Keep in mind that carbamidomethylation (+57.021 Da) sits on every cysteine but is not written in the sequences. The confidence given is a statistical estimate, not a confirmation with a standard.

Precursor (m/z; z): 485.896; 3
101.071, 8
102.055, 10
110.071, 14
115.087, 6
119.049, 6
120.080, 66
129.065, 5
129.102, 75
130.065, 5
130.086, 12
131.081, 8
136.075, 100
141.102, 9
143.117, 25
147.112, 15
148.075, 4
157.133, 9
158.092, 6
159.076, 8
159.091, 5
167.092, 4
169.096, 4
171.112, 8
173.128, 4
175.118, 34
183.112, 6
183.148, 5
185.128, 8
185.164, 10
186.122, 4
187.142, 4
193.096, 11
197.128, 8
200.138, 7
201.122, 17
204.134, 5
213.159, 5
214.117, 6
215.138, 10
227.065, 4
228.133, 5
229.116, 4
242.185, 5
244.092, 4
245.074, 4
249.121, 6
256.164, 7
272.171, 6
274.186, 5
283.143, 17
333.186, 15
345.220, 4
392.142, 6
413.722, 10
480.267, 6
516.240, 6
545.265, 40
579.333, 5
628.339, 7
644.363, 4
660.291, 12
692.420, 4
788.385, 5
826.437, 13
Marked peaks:
  102.055 imm E
  120.080 imm F
  136.075 imm Y
  158.092 y1-NH3
  175.118 y1
  283.143 a2
  333.186 y3
  392.142 int(FED)
  545.265 y5
  660.291 y6
  788.385 y7
Match: YFEDLKDPDSAR
Match probability: 90%
PTMs: none
Calculated monoisotopic mass: 1454.6678 Da
Share of listed intensity explained: 41%
Backbone bonds with an ion: 5 of 11
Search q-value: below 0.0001
Measured neutral mass: 1454.666 Da
Residues the ladder does not order: Y1-L5, P8-D9, S10-A11

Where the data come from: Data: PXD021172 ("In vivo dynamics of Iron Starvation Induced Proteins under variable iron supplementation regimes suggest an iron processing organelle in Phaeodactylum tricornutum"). Species of origin: Phaeodactylum tricornutum. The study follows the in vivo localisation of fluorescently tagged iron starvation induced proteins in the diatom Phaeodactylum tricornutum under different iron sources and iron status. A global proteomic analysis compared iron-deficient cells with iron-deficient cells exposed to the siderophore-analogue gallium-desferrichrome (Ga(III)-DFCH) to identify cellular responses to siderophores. Sample details: material: cells. Enzyme: trypsin. Instrument = Q Exactive Plus.